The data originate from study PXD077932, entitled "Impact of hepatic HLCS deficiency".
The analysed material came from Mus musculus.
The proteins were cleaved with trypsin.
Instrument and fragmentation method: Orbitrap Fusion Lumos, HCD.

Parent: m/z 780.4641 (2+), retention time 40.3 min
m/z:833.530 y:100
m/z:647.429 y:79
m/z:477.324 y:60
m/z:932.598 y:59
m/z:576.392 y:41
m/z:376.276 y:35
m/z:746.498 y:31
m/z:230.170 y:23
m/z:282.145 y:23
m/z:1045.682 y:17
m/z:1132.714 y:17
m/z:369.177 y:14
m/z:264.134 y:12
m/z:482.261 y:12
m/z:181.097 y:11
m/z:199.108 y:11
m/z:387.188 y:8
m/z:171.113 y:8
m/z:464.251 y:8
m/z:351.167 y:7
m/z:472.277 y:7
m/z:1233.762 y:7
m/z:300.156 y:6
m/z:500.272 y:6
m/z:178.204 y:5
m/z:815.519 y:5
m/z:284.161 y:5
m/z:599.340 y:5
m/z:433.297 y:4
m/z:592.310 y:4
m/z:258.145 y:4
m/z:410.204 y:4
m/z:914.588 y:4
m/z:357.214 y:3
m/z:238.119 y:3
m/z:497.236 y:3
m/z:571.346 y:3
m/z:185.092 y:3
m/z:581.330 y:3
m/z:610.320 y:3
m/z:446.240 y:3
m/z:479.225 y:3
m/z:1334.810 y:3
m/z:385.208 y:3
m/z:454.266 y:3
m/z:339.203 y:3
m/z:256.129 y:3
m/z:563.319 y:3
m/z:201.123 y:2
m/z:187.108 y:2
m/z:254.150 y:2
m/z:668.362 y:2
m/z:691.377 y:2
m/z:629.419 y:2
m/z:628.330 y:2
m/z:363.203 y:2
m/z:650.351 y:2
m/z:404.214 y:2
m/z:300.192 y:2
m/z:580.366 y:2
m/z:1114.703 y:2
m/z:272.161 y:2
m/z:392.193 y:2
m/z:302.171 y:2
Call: GAPTTSLVSVAVTK[TMT6plex] [almost certain, 99%]
Mods: a TMT 6/10/11-plex tag on K14
Cleavages seen: 11 of 13
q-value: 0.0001
Species: Mus musculus
Observed mass: 1558.914 Da
Order taken from the database: G1-P3
Assigned peaks: int. VA at 171.113, int. PT-H2O at 181.097, int. VS at 187.108, int. PT at 199.108, int. SL at 201.123, cleaved tag at 230.170, int. AVT-H2O at 254.150, int. SVA at 258.145, int. AVT at 272.161, int. PTT-H2O at 282.145, int. TSL-H2O at 284.161, int. PTT at 300.156, int. SLV at 300.192, int. TSL at 302.171, int. VSVA at 357.214, y1 at 376.276, int. PTTS at 387.188, b5-H2O at 410.204, y2 at 477.324, b6-H2O at 497.236, int. PTTSL at 500.272, y3 at 576.392, int. PTTSLV at 599.340, b7-H2O at 610.320, b7 at 628.330, y4-H2O at 629.419, y4 at 647.429, y5 at 746.498, y6-H2O at 815.519, y6 at 833.530, y7-H2O at 914.588, y7 at 932.598, y8 at 1045.682, y9-H2O at 1114.703, y9 at 1132.714, y10 at 1233.762, y11 at 1334.810